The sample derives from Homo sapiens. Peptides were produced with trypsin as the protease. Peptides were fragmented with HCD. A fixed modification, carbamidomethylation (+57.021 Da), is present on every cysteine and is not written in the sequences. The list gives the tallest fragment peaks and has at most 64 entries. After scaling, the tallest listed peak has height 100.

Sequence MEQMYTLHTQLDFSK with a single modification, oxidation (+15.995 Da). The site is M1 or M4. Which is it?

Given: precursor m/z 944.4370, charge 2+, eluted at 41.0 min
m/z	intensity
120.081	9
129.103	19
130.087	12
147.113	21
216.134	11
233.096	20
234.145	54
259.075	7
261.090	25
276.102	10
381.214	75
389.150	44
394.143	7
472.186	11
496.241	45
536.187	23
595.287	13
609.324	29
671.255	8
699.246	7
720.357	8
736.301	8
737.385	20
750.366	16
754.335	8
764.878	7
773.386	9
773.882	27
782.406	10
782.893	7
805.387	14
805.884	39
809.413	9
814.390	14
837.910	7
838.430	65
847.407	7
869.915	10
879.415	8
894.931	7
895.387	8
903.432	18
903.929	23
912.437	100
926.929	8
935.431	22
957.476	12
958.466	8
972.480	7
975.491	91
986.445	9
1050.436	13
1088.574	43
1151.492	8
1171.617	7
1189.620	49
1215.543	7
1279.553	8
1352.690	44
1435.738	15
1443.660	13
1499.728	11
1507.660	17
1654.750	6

ion(s): b(2)+ at 261.090, b(3)+ at 389.150 and y(12)++ at 750.366 | fits: M4 | does not fit: M1. The residue carrying it is M4: MEQM(+15.99)YTLHTQLDFSK.

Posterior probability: 99%
Identified fragments: precursor-CH4SO++ = 912.437; y(8)+ = 975.491; y(3)+ = 381.214; y(7)+ = 838.430; y(2)+ = 234.145; y(10)+ = 1189.620; y(4)+ = 496.241; y(11)+ = 1352.690; b(3)+ = 389.150; y(9)+ = 1088.574; y(13)-NH3++ = 805.884; y(5)+ = 609.324; b(2)+ = 261.090; b(4)+ = 536.187; precursor-H2O++ = 935.431; y(1)+ = 147.113; a(2)+ = 233.096; y(6)+ = 737.385; y(1)-H2O+ = 129.103; b(12)+ = 1507.660; y(12)++ = 750.366; y(13)++ = 814.390; y(13)-H2O++ = 805.387; b(8)+ = 1050.436; b(12)-CH4SO+ = 1443.660; y(8)-H2O+ = 957.476; y(1)-NH3+ = 130.087; b(4)-CH4SO+ = 472.186; y(12)+ = 1499.728; y(2)-H2O+ = 216.134; y(14)-H2O++ = 869.915; int(QM(+15.99)) = 276.102; b(8)-CH4SO+ = 986.445; immonium F = 120.081; b(6)-CH4SO+ = 736.301; b(12)++ = 754.335; b(9)+ = 1151.492; y(8)-NH3+ = 958.466; a(5)+ = 671.255; y(6)-NH3+ = 720.357; b(10)+ = 1279.553; b(5)+ = 699.246; b(10)-CH4SO+ = 1215.543; y(10)-H2O+ = 1171.617; b(13)+ = 1654.750